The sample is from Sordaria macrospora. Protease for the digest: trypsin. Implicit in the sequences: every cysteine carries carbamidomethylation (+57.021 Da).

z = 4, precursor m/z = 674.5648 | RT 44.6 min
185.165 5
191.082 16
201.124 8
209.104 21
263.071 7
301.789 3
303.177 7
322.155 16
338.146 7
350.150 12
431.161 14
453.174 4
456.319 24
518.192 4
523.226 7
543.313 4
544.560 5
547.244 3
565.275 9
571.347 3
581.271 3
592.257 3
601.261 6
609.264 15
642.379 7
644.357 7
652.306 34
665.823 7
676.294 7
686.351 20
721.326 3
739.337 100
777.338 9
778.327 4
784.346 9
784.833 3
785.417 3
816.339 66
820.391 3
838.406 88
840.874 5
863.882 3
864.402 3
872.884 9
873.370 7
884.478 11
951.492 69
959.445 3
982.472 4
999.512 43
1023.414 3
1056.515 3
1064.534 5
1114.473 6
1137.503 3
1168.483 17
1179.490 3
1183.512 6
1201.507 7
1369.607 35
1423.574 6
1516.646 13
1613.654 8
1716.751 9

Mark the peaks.
739.337 [y6], 838.406 [y7], 951.492 [y8], 816.339 [b15++], 1369.607 [b13], 652.306 [y5], 209.104 [b2], 609.264 [b6], 431.161 [internal PAM(+15.99)D], 1516.646 [b14], 872.884 [b16++], 565.275 [y4], 1613.654 [b15-H2O], 338.146 [b3], 263.071 [internal M(+15.99)D], 1201.507 [b11], 1114.473 [b10], 1183.512 [b11-H2O], 601.261 [b11++], 544.560 [b15+++], 453.174 [b4], 592.257 [b11-H2O++], 721.326 [y6-H2O], 863.882 [b16-H2O++], 820.391 [y7-H2O], 581.271 [a6]

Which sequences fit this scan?
AHEDGVKETM(+15.99)SPAM(+15.99)DILVSSNFER - almost certain, 99%

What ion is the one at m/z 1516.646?
Identity of m/z 1516.646: b14 - the first 14 residues (AHEDGVKETMSPAM), charge 1+.

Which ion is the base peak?
The ion y6 accounts for m/z 739.337: the last 6 residues (SSNFER), charge 1+.

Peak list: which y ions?
y4, y5, y6, y7 and y8.